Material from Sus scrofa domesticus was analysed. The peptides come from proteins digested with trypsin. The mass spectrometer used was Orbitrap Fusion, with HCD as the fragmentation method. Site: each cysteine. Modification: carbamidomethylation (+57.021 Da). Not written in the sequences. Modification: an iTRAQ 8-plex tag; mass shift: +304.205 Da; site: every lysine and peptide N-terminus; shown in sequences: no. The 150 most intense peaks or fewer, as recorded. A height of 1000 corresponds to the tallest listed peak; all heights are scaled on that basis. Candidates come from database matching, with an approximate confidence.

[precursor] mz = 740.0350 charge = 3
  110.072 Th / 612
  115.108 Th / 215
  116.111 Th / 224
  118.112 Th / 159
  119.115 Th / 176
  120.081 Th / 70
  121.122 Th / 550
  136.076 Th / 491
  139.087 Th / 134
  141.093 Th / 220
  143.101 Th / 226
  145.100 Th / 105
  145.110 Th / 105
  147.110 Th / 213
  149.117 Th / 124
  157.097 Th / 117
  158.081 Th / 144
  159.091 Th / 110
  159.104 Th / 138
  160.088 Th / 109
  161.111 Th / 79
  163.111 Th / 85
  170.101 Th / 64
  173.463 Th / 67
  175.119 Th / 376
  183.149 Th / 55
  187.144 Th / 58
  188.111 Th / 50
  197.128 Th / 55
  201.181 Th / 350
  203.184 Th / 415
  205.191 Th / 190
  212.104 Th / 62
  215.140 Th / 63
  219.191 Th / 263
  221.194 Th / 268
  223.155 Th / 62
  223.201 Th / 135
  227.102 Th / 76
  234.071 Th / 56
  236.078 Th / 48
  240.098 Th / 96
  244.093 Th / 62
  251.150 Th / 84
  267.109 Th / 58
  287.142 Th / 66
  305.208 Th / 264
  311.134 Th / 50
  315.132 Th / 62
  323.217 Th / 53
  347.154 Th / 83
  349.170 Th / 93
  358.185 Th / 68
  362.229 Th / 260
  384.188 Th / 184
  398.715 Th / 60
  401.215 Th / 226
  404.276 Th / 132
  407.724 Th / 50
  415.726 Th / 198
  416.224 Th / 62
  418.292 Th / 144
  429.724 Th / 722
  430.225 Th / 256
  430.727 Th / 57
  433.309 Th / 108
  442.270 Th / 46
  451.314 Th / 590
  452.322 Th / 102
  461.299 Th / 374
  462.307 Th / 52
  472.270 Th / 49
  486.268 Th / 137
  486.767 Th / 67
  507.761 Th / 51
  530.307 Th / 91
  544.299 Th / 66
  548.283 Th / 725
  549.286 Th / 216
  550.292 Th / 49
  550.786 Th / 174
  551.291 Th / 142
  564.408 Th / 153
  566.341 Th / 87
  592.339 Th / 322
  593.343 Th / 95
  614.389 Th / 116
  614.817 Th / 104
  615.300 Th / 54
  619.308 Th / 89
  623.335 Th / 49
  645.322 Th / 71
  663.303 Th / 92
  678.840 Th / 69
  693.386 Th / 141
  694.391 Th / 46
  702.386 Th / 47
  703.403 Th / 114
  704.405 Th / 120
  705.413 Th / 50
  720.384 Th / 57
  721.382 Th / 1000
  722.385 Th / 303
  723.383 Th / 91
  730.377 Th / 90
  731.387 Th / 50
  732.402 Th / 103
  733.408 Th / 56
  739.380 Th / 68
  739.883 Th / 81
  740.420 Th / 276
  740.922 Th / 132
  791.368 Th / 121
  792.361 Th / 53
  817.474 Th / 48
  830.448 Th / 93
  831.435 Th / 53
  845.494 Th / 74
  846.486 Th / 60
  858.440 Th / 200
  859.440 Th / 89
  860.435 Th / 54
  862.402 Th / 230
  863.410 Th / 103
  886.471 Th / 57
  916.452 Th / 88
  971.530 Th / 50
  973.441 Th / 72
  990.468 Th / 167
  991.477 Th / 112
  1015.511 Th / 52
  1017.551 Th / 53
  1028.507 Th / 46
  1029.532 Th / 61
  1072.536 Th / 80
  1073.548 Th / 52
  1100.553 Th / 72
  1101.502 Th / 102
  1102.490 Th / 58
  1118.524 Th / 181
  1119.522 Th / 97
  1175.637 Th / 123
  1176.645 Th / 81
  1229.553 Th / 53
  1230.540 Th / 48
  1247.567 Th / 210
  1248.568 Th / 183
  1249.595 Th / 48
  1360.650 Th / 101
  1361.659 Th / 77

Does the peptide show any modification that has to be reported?
Nope.

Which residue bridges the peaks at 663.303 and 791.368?
The gap comes to 128.065. The residue that fits is glutamine (Q), residue mass 128.059.

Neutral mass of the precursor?
By the relation M = (m/z − 1.00728) × 3, M is 2217.083 Da.

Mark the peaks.
721.38: b4
548.28: y4
429.72: b5²⁺
110.07: immonium H
121.12: reporter ion
175.12: y1
461.30: b2
592.34: b3
722.39: b4 isotope
362.23: b1
430.23: b5²⁺ isotope
862.40: y7
401.22: y3
116.11: reporter ion
549.29: y4 isotope
115.11: reporter ion
1247.57: y10
858.44: b5
384.19: y3-NH3
1248.57: y10 isotope
1118.52: y9
119.12: reporter ion
550.79: b7²⁺
990.47: y8
118.11: reporter ion
551.29: b7²⁺ isotope
693.39: a4
486.27: b6²⁺
791.37: y6
991.48: y8 isotope
433.31: a2
614.82: b8²⁺
863.41: y7 isotope
1101.50: y9-NH3
1360.65: y11
1119.52: y9 isotope
593.34: b3 isotope
830.45: a5
663.30: y5
723.38: b4 2nd isotope
859.44: b5 isotope
251.15: HL internal
1361.66: y11 isotope
227.10: PE internal
1100.55: b7
973.44: y8-NH3
678.84: b9²⁺
486.77: b6²⁺ isotope
244.09: QD internal
223.16: HL-CO internal
267.11: EH internal
430.73: b5²⁺ 2nd isotope
1229.55: y10-H2O
971.53: b6
550.29: y4 2nd isotope
1230.54: y10-NH3
694.39: a4 isotope

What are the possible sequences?
  GVMEHLEQQAQDFPER 0.99

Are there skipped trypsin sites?
No missed cleavages.

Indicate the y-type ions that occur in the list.
y1, y3, y4, y5, y6, y7, y8, y9, y10 and y11.

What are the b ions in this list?
b1, b2, b3, b4, b5, b6, b7, b8 and b9.

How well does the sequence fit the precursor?
The theoretical value, m/z 740.0336, yields a relative error of +1.8 ppm.